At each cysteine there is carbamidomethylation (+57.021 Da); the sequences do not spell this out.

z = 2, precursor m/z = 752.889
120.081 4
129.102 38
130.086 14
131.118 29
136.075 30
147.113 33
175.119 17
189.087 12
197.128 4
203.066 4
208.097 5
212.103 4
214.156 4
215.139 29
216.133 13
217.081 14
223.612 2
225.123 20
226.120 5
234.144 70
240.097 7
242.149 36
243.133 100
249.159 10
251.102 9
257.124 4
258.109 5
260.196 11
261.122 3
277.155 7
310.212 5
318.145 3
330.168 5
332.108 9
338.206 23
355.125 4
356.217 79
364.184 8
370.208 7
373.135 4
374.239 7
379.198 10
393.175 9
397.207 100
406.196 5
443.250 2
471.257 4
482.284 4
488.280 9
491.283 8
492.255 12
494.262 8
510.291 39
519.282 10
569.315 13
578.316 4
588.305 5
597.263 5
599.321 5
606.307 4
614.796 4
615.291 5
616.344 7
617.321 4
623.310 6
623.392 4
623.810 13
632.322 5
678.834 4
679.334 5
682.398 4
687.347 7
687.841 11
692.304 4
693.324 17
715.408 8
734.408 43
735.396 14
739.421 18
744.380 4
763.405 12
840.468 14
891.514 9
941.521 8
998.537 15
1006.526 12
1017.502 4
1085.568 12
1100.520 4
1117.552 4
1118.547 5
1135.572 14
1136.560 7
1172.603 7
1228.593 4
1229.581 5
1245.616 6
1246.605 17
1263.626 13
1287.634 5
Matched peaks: 147.11 (y(1)), 260.20 (y(2)), 374.24 (y(3)), 488.28 (y(4)), 616.34 (y(5)), 763.41 (y(6)), 891.51 (y(7)), 1006.53 (y(8)), 1135.57 (y(9)), 1263.63 (y(10)), 632.32 (y(10)²⁺), 242.15 (b(2)), 370.21 (b(3)), 1017.50 (b(8)), 129.10 (y(1)-H2O), 130.09 (y(1)-NH3), 471.26 (y(4)-NH3), 599.32 (y(5)-NH3), 1117.55 (y(9)-H2O), 1118.55 (y(9)-NH3), 1245.62 (y(10)-H2O), 1246.61 (y(10)-NH3), 623.31 (y(10)-H2O²⁺), 623.81 (y(10)-NH3²⁺), 687.35 (y(11)-H2O²⁺), 687.84 (y(11)-NH3²⁺), 225.12 (b(2)-NH3), 214.16 (a(2)), 744.38 (precursor-NH3²⁺), 355.13 (internal-QED-H2O), 373.14 (internal-QED), 120.08 (imm(F))
Putative peptide: LQQEDKFQNNLK
ID confidence: 0.99
PTMs: none
Molecular formula: C65H105N19O22
Theoretical neutral mass: 1503.7682 Da
Explained intensity: 26%
Backbone bonds with an ion: 10 of 11
Organism: Mus musculus
Order taken from the database: L1-Q2

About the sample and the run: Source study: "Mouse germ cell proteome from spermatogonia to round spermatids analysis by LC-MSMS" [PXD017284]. The sample originates from Mus musculus. Sample details: material: male germ cells; time: round spermatids; fraction: fraction 1. The sample was digested using trypsin. Instrument used: Q Exactive HF. Fragmentation used: HCD.